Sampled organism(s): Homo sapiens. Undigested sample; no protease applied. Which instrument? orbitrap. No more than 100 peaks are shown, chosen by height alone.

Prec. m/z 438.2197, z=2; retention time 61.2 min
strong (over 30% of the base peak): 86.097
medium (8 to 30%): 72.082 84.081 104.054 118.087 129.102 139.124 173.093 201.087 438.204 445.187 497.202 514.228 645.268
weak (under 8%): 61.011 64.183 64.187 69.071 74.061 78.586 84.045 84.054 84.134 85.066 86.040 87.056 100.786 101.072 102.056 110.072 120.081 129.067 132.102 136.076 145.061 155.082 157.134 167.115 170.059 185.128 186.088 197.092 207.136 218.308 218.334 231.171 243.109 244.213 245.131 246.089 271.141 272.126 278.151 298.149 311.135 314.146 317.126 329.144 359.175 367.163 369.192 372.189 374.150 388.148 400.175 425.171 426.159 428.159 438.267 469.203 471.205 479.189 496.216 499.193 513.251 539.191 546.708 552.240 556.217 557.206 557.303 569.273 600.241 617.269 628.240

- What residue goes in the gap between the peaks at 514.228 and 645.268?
  The spacing comes out at 131.040. That corresponds to methionine (M), residue mass 131.040.

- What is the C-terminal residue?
  Valine, written V.

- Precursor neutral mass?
  874.425 Da, the result of (m/z minus 1.00728) times 2.

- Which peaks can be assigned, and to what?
  y1 +V at 118.087, y2 +I at 231.171, b2 +AE at 201.087, b3 +A at 272.126, b4 +G at 329.144, b6 +AN at 514.228, b7 +M at 645.268, b4-18 at 311.135, b6-18 at 496.216, b6-17 at 497.202, b7-17 at 628.240, a2 at 173.093, a7 at 617.269, AG-28 internal at 101.072, AG internal at 129.067, AN internal at 186.088, GAN internal at 243.109, MI internal at 245.131, AGAN internal at 314.146, ANM internal at 317.126, NMI internal at 359.175, GANM internal at 374.150, immonium V at 72.082, immonium E-18 at 84.045, immonium L/I at 86.097, immonium N at 87.056, immonium E at 102.056, immonium M at 104.054

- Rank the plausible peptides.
  AEAGANMIV [99%]

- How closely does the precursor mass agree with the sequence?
  Using the theoretical m/z of 438.2182, one obtains an error of +3.4 ppm.

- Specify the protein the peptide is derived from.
  Ribulose-phosphate 3-epimerase (RPE, Q96AT9), residues 187 to 195.